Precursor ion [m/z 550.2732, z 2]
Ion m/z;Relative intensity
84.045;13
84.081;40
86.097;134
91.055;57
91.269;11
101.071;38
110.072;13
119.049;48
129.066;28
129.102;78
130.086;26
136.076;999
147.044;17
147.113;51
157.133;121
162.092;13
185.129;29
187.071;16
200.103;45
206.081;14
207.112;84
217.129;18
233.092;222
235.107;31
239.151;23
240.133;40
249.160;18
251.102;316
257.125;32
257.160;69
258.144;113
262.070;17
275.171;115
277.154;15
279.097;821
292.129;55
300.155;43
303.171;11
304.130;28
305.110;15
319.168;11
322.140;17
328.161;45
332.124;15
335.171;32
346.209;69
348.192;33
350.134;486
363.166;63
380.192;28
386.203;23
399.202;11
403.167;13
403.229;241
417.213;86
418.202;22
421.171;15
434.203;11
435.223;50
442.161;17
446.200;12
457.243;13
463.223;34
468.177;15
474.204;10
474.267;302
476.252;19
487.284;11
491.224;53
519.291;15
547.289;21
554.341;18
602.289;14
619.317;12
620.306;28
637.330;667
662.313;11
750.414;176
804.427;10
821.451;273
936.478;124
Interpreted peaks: imm(Q-NH3) (84.05), imm(K-NH3) (84.08), imm(L/I) (86.10), imm(Q) (101.07), internal AG (129.07), y1-H2O (129.10), y1-NH3 (130.09), imm(Y) (136.08), y1 (147.11), internal AI-CO (157.13), internal AI (185.13), internal DA (187.07), internal AQ (200.10), internal YA-CO (207.11), internal YA (235.11), internal IY-CO (249.16), a2 (251.10), internal GAQ (257.13), y2-H2O (257.16), y2-NH3 (258.14), y2 (275.17), internal IY (277.15), b2 (279.10), internal YAG (292.13), internal DAI (300.16), y6^2 (319.17), a3 (322.14), internal AGAQ (328.16), b3-H2O (332.12), y3 (346.21), internal AIY (348.19), b3 (350.13), internal YAGA (363.17), y4-NH3 (386.20), y4 (403.23), a4 (435.22), y5-NH3 (457.24), b4 (463.22), y5 (474.27), y6-NH3 (620.31), y6 (637.33), y7 (750.41), y8-NH3 (804.43), y8 (821.45), y9 (936.48)
Proposed peptide: YDAIYAGAQK
How sure: firm
Modifications: none
Molecular formula: C50H74N12O16
Monoisotopic mass: 1098.5346 Da
Bonds covered: 9 of 9
Species: Segatella baroniae

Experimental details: The sample originates from Segatella baroniae B14. Recorded for this sample: strain: B14; material: cells; medium: M2-B. Proteolysis: trypsin. Note that the data were acquired on Q Exactive HF with HCD fragmentation.